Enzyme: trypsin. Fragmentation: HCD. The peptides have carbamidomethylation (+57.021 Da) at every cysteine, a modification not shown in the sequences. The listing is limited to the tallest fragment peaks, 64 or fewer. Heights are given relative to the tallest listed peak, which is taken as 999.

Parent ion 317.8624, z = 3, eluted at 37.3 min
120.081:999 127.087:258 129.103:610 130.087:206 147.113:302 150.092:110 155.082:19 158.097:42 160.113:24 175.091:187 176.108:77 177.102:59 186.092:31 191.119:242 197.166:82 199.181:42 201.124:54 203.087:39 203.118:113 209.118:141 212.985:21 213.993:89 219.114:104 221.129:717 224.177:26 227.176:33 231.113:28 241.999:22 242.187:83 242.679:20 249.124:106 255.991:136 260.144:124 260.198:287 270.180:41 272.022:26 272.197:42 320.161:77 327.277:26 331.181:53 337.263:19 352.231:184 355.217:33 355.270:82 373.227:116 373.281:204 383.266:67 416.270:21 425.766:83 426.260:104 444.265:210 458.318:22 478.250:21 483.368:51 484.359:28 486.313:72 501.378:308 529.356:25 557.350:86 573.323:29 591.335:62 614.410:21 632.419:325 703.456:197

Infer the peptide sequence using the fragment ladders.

The precursor, m/z 317.8624 with charge state 3+, has neutral mass 950.565 Da.

y series, read from the C-terminus, beginning at water plus a proton (19.018):
y1 147.113: +128.095 = K
y2 260.198: +113.085 = L/I
y3 373.281: +113.083 = L/I
y4 501.378: +128.097 = K
y5 632.419: +131.041 = M
y6 703.456: +71.037 = A
Between the last y ion and the whole peptide (MH+): 248.12 = maybe F + T; order not shown

b series read N-terminus first; origin at a proton (1.007):
b2 249.124: +248.117 = maybe F + T; order not shown
b3 320.161: +71.037 = A

Putting the steps together: <248.117>AMKLLK. This is not a full sequence. Read L as L or I.

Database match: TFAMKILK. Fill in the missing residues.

248.117: TF, 248.116 by calculation
The whole peptide comes to 950.562 Da, against 950.565 measured.

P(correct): 99%
Matched peaks:
147.113 → y1 +K
260.198 → y2 +L
373.281 → y3 +I
501.378 → y4 +K
632.419 → y5 +M
703.456 → y6 +A
352.231 → y6++
425.766 → y7++ +F
249.124 → b2 +TF
320.161 → b3 +A
129.103 → y1-H2O
130.087 → y1-NH3
242.187 → y2-H2O
355.270 → y3-H2O
483.368 → y4-H2O
242.679 → y4-NH3++
231.113 → b2-H2O
221.129 → a2
175.091 → int. AM-CO
191.119 → int. FA-CO
199.181 → int. IL-CO
203.087 → int. AM
219.114 → int. FA
227.176 → int. IL
260.144 → int. MK
331.181 → int. AMK
373.227 → int. MKI
444.265 → int. AMKI
478.250 → int. FAMK
486.313 → int. MKIL
120.081 → immonium F